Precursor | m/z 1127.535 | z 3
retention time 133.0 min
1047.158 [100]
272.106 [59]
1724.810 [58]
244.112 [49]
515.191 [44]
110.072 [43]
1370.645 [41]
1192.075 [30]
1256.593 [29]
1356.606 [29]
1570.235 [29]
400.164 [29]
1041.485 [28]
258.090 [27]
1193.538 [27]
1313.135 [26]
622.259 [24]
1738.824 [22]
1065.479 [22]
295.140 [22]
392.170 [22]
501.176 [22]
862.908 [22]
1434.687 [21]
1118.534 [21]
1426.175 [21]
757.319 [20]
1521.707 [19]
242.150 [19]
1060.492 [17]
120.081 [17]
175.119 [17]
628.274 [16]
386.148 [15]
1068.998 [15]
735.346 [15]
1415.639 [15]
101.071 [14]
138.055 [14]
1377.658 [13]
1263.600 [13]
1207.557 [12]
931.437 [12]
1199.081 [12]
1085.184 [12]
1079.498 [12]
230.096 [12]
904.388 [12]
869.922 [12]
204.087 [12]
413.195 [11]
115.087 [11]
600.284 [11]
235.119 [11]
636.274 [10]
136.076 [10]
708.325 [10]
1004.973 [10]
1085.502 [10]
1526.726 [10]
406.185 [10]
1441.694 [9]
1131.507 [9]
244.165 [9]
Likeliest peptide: AGLPC(pam)QDLEFVQFHPTGIYGAGC(cam)LITEGC(cam)R
P(correct): 90%
Other contenders: nothing close
Theoretical neutral mass: 3379.5788 Da
Bonds covered: 20 of 29
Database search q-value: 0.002
Protein: Succinate dehydrogenase [ubiquinone] flavoprotein subunit, mitochondrial (Sdha, Q8K2B3)
Taxon: Mus musculus
Precursor neutral mass: 3379.583 Da
Order not fixed by the main ion series: A1-L3, P15-T16, G17-I18, G20-A21, G22-L24, T26-E27, G28-C29
Ions assigned: {"101.071": "a2", "110.072": "imm(H)", "120.081": "imm(F)", "136.076": "imm(Y)", "175.119": "y1", "235.119": "HP internal", "242.150": "b3", "244.112": "PC(pam)-CO internal", "272.106": "PC(pam) internal", "392.170": "y3", "400.164": "PC(pam)Q internal", "413.195": "QFH internal", "515.191": "PC(pam)QD internal", "622.259": "y5", "628.274": "PC(pam)QDL internal", "735.346": "y6", "757.319": "PC(pam)QDLE internal", "862.908": "y16++", "931.437": "y17++", "1004.973": "y18++", "1047.158": "y27+++", "1060.492": "y19-NH3++", "1065.479": "y9", "1068.998": "y19++", "1118.534": "y20++", "1192.075": "y21++", "1193.538": "y11", "1256.593": "y22++", "1313.135": "y23++", "1356.606": "y12", "1370.645": "y24++", "1426.175": "y25-NH3++", "1434.687": "y25++", "1521.707": "y26++", "1526.726": "y14", "1570.235": "y27++", "1724.810": "y16"}

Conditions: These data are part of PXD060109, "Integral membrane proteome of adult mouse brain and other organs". Species of origin: Mus musculus. Sample details: genotype: wild type; material: skeletal muscle; extract: integral membrane fraction (carbonate-extracted); time: adult. The proteins had been digested by trypsin.